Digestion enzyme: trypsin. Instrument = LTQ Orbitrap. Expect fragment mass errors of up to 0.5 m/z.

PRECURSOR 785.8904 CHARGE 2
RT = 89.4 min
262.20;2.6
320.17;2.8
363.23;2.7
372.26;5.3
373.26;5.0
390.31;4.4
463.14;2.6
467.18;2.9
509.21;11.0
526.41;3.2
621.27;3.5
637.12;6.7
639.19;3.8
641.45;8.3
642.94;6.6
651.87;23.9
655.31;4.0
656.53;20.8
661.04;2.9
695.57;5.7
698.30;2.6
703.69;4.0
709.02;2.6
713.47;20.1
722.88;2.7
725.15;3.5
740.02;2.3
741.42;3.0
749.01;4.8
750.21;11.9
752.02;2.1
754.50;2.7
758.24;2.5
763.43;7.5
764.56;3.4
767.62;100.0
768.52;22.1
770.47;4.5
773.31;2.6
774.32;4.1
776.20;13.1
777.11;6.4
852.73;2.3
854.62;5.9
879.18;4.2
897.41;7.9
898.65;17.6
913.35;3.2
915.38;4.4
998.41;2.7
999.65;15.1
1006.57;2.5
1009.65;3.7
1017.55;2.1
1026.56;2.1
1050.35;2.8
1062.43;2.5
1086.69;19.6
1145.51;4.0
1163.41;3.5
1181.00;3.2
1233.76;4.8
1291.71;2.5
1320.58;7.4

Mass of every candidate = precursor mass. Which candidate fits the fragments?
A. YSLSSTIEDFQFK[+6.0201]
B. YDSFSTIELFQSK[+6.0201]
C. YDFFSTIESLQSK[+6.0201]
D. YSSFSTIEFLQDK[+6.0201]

Which one? D, YSSFSTIEFLQDK[+6.0201].

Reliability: confident, 99%
Fragment ions: 509.21 [y4]; 656.53 [y5]; 898.65 [y7]; 999.65 [y8]; 1086.69 [y9]; 1233.76 [y10]; 915.38 [b8]; 1062.43 [b9]; 767.62 [y6-H2O]; 651.87 [y11-H2O^2]; 320.17 [b3-H2O]; 467.18 [b4-H2O]; 655.31 [b6-H2O]; 897.41 [b8-H2O]; 768.52 [y6-H2O+i]